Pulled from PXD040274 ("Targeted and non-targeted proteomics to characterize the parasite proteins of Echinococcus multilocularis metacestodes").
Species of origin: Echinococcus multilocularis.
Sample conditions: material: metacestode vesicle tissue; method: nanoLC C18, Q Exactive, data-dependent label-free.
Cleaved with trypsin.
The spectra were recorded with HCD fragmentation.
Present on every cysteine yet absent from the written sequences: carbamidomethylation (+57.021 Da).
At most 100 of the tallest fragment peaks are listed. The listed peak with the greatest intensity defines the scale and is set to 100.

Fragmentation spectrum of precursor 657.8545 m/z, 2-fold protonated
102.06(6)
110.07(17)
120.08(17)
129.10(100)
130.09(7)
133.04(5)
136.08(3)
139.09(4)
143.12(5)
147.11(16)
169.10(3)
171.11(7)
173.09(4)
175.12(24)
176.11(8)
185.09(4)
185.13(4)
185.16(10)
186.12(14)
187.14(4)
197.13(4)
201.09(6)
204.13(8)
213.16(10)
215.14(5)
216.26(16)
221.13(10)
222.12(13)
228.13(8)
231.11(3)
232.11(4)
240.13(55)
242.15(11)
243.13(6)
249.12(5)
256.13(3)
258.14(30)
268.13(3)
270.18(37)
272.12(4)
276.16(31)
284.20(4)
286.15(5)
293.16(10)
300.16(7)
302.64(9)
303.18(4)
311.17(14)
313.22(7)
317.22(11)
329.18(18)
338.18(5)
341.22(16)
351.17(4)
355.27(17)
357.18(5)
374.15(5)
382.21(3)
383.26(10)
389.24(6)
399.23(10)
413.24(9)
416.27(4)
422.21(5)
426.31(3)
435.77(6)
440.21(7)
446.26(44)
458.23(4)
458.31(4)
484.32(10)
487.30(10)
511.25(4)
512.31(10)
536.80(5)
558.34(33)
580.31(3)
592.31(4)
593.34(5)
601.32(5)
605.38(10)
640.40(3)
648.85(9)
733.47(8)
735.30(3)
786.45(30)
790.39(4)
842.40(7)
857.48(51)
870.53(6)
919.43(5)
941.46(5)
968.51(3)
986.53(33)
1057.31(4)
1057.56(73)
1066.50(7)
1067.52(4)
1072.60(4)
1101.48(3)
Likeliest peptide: EKAEAEVAALQR - confident, 99%
Formula: C55H95N17O20
Theoretical neutral mass: 1313.6939 Da
Precursor error: +0.4 ppm
Explained intensity: 39%
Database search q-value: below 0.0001
Organism: Echinococcus multilocularis
Measured neutral mass: 1313.694 Da
Ion assignments:
m/z 1057.56: y10
m/z 240.13: b2-H2O
m/z 857.48: y8
m/z 558.34: y5
m/z 986.53: y9
m/z 786.45: y7
m/z 258.14: b2
m/z 175.12: y1
m/z 329.18: b3
m/z 311.17: b3-H2O
m/z 242.15: internal VAA
m/z 487.30: y4
m/z 648.85: prec-H2O++
m/z 440.21: b4-H2O
m/z 300.16: internal AEV
m/z 102.06: a1
m/z 286.15: y2-NH3
m/z 593.34: y11++
m/z 416.27: y3
m/z 303.18: y2
m/z 511.25: b5-H2O
m/z 272.12: internal AEA
m/z 458.23: b4
m/z 968.51: y9-H2O